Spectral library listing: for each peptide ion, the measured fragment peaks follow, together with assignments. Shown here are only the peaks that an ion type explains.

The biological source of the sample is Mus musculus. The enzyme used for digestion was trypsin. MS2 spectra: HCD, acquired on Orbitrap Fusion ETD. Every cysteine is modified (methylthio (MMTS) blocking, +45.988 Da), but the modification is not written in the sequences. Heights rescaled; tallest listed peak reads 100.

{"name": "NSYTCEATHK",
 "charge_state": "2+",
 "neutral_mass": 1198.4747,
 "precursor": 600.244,
 "peakList": [[129.10, 39, "y1-H2O"], [130.09, 17, "y1-NH3"], [136.08, 78, "imm Y"], [147.11, 24, "y1"], [174.09, 32, "a2"], [202.08, 34, "b2"], [266.16, 20, "y2-H2O"], [284.17, 25, "y2"], [365.15, 18, "b3"], [385.22, 14, "y3"], [585.30, 16, "y5"], [734.31, 50, "y6"], [817.34, 10, "y7-H2O"], [835.35, 100, "y7"], [998.42, 46, "y8"]]}
Estimated probability: 0.99

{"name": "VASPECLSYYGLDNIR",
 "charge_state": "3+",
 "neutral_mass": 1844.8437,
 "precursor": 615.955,
 "peakList": [[136.08, 99, "imm Y"], [143.12, 15, "a2"], [171.11, 10, "b2"], [175.12, 17, "y1"], [258.14, 12, "b3"], [271.18, 8, "y2-NH3"], [376.10, 14, "int. PEC"], [402.25, 24, "y3"], [517.27, 20, "y4"], [630.36, 10, "y5"], [687.38, 100, "y6"], [850.45, 46, "y7"], [1013.50, 14, "y8"], [1014.51, 16, "y8 isotope"], [1100.53, 12, "y9"]]}
Estimated probability: 0.99

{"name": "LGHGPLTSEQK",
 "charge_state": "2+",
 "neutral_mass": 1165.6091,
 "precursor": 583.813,
 "peakList": [[129.10, 27, "y1-H2O"], [130.09, 14, "y1-NH3"], [143.12, 4, "a2"], [147.11, 22, "y1"], [167.09, 8, "int. GH-CO"], [171.11, 5, "b2"], [195.09, 28, "int. GH"], [252.11, 6, "int. GHG"], [257.16, 14, "y2-H2O"], [258.14, 25, "y2-NH3"], [275.17, 15, "y2"], [290.16, 15, "b3-H2O"], [308.17, 35, "b3"], [337.20, 8, "a4"], [365.19, 20, "b4"], [386.20, 7, "y3-H2O"], [490.25, 7, "y9-NH3 2+"], [491.25, 16, "y4"], [498.76, 51, "y9 2+"], [527.27, 22, "y10 2+"], [528.26, 8, "int. PLTSE"], [574.81, 13, "parent-H2O 2+"], [592.29, 18, "y5"], [658.37, 8, "b7-H2O"], [676.38, 8, "b7"], [705.37, 6, "y6"], [745.40, 5, "b8-H2O"], [763.40, 8, "b8"], [785.41, 7, "y7-NH3"], [802.43, 49, "y7"], [841.44, 9, "y8-H2O"], [842.43, 11, "y8-NH3"], [859.45, 100, "y8"], [874.44, 10, "b9-H2O"], [892.46, 12, "b9"], [1020.51, 8, "b10"]]}
Estimated probability: 0.99